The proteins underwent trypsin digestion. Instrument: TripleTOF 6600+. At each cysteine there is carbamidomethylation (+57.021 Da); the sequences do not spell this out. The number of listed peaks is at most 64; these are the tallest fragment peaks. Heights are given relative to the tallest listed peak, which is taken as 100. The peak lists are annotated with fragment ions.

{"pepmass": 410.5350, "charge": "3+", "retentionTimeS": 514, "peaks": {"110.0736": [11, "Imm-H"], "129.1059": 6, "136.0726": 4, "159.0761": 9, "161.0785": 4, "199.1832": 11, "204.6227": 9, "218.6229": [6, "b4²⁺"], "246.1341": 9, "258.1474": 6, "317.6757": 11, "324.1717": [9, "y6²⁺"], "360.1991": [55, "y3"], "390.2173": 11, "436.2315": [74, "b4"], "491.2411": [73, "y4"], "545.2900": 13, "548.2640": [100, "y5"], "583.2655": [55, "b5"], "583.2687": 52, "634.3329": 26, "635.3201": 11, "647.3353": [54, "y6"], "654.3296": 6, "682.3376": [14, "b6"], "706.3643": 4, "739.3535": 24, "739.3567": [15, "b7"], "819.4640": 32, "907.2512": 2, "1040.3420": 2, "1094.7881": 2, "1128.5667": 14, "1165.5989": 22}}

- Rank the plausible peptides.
  #1 HQGIM[+15.9949]VGMGQR - very high

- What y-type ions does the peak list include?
  y3, y4, y5 and y6.

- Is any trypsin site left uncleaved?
  Missed cleavages: none.